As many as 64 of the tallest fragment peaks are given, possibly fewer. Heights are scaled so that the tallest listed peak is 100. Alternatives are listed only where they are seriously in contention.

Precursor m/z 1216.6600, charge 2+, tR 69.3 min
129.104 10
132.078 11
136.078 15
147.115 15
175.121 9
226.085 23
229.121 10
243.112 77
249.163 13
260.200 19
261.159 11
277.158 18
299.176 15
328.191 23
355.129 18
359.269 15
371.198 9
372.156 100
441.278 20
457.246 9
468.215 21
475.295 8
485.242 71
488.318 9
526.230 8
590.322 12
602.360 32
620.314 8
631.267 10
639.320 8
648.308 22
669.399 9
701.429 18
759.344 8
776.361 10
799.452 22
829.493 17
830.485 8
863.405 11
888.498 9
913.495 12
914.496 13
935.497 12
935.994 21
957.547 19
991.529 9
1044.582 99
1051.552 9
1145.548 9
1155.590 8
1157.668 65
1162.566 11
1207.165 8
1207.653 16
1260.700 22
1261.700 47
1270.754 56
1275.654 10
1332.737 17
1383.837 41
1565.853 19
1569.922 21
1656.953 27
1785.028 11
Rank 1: NQELYQSWLLLSQQVNEVLK
Match confidence: high, 99%
PTMs: none; Elemental formula: C110H174N28O34; Monoisotopic mass: 2431.2747 Da; Matched intensity: 72%; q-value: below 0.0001
Interpreted peaks: y1-H2O at 129.10, imm. Y at 136.08, y1 at 147.12, b2-NH3 at 226.09, EV internal at 229.12, b2 at 243.11, LY-CO internal at 249.16, y2 at 260.20, LY internal at 277.16, b3-NH3 at 355.13, y3 at 359.27, QEL internal at 371.20, b3 at 372.16, a4 at 457.25, b4-NH3 at 468.22, b4 at 485.24, y4 at 488.32, y5 at 602.36, a5 at 620.31, b5 at 648.31, y6 at 701.43, b6-NH3 at 759.34, b6 at 776.36, y7 at 829.49, b7 at 863.41, y8 at 957.55, y9 at 1044.58, b9-NH3 at 1145.55, y10 at 1157.67, b9 at 1162.57, p-H2O^2 at 1207.65, y11 at 1270.75, b10 at 1275.65, y12 at 1383.84, y13 at 1569.92, y14 at 1656.95, y15 at 1785.03

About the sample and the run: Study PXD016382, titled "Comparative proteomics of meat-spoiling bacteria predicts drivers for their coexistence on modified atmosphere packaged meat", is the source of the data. Digestion was done with trypsin. Data were collected with HCD fragmentation on Q Exactive HF-X.